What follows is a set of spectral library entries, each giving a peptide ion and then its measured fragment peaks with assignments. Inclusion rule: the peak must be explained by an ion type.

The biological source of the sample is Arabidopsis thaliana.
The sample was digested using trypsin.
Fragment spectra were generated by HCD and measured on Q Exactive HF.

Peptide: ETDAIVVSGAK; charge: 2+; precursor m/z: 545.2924
129.10	22	y(1)-H2O
130.09	13	y(1)-NH3
145.06	3	SG internal
147.11	26	y(1)
157.13	9	AI-CO internal
159.08	6	DA-CO internal
171.15	10	VV-CO internal
185.13	8	AI internal
185.16	10	IV-CO internal
187.07	8	DA internal
187.11	3	VS internal
199.14	7	VV internal
203.10	18	a(2)
213.09	23	b(2)-H2O
213.16	12	IV internal
216.10	5	SGA internal
217.08	8	TD internal
218.15	16	y(2)
226.12	5	VSG-H2O internal
231.10	5	b(2)
244.13	6	VSG internal
272.16	2	y(6)-NH3^2+
275.17	30	y(3)
284.20	6	AIV internal
288.12	10	TDA internal
300.15	22	DAI internal
315.17	14	VSGA internal
328.11	64	b(3)-H2O
344.19	8	y(4)-H2O
346.12	7	b(3)
362.20	100	y(4)
399.15	40	b(4)-H2O
399.22	10	DAIV internal
417.16	3	b(4)
443.26	5	y(5)-H2O
461.27	61	y(5)
512.23	2	b(5)-H2O
542.32	2	y(6)-H2O
560.34	92	y(6)
673.42	34	y(7)
744.46	14	y(8)
859.49	16	y(9)
Posterior probability: 99%

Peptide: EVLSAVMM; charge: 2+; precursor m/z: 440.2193
150.06	100	y(1)
201.12	45	a(2)
211.11	8	b(2)-H2O
229.12	39	b(2)
240.13	5	SAV-H2O internal
254.15	24	LSA-H2O internal
258.14	17	SAV internal
272.16	13	LSA internal
281.10	23	y(2)
324.19	18	b(3)-H2O
342.20	8	b(3)
371.23	8	VLSA internal
411.22	17	b(4)-H2O
429.23	3	b(4)
472.28	4	a(5)
482.26	18	b(5)-H2O
500.27	8	b(5)
Posterior probability: 99%

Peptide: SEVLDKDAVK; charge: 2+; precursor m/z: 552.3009
129.10	82	y(1)-H2O
130.09	75	y(1)-NH3
147.11	100	y(1)
189.09	19	a(2)
199.07	19	b(2)-H2O
217.08	55	b(2)
246.18	20	y(2)
316.15	18	b(3)
317.22	35	y(3)
432.24	25	y(4)
472.24	15	LDKD internal
560.34	43	y(5)
675.37	54	y(6)
788.45	79	y(7)
887.52	30	y(8)
Posterior probability: 99%

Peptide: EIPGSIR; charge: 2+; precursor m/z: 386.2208
127.09	3	PG-CO internal
155.08	8	PG internal
158.09	4	y(1)-NH3
173.13	3	SI-CO internal
175.12	23	y(1)
201.12	3	SI internal
215.14	89	a(2)
224.10	6	PGS-H2O internal
225.12	2	b(2)-H2O
242.11	11	PGS internal
243.13	3	b(2)
256.15	3	y(5)-H2O^2+
265.16	40	y(5)^2+
271.17	5	y(2)-NH3
288.20	4	y(2)
355.20	6	IPGS internal
358.21	2	y(3)-NH3
375.23	13	y(3)
414.24	5	y(4)-H2O
415.23	6	y(4)-NH3
432.25	94	y(4)
511.30	3	y(5)-H2O
512.28	12	y(5)-NH3
529.31	100	y(5)
Posterior probability: 99%